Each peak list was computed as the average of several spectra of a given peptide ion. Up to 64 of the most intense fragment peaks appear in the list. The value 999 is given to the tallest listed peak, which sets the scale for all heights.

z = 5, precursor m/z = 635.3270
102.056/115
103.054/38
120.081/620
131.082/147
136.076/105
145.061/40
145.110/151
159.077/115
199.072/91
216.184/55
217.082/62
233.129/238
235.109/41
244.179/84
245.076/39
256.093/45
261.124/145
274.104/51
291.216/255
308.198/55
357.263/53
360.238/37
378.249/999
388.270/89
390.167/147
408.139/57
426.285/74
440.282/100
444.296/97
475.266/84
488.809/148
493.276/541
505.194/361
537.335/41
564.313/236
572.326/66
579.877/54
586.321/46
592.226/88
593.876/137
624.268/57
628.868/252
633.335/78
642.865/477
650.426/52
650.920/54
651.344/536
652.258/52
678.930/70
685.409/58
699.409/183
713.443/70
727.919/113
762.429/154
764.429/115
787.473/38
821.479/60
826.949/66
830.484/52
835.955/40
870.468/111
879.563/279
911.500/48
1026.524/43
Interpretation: (+144.10)-VLSPLRS(+79.97)PPLLGSESPYEDFLSADSK(+144.10)
Match confidence: 0.70
Could also be: (+144.10)-VLS(+79.97)PLRSPPLLGSESPYEDFLSADSK(+144.10), probability 0.30
Localization is not certain.
Species: Mus musculus
What each peak is (first sequence):
102.056  immonium E
120.081  immonium F
131.082  int SA-CO
136.076  immonium Y
145.061  int GS
145.110  whole tag
159.077  int SA
199.072  int SE-H2O
216.184  a1
217.082  int SE
233.129  int PY-CO
244.179  b1
245.076  int ED
256.093  int GSE-H2O
261.124  int PY
274.104  int GSE
291.216  y1
308.198  int PPL
357.263  b2
360.238  y2-H2O
378.249  y2
390.167  int PYE
408.139  int YED
426.285  b3-H2O
440.282  b7-H3PO4(2+)
444.296  b3
475.266  y3-H2O
488.809  b8-H3PO4(2+)
493.276  y3
505.194  int PYED
537.335  b9-H3PO4(2+)
564.313  y4
586.321  b9(2+)
593.876  b10-H3PO4(2+)
633.335  y5-H2O
642.865  b10(2+)
650.426  b11-H3PO4(2+)
650.920  b11-H3PO4(2+) iso1
651.344  y5
652.258  int PYEDF
678.930  b12-H3PO4(2+)
699.409  b11(2+)
727.919  b12(2+)
762.429  b13-H2O(2+)
764.429  y6
826.949  b14-H2O(2+)
830.484  b15-H3PO4(2+)
835.955  b14(2+)
870.468  b15-H2O(2+)
879.563  b7-H3PO4
911.500  y7
1026.524  y8

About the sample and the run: Sample origin: Mus musculus. The experiment used HCD for fragmentation.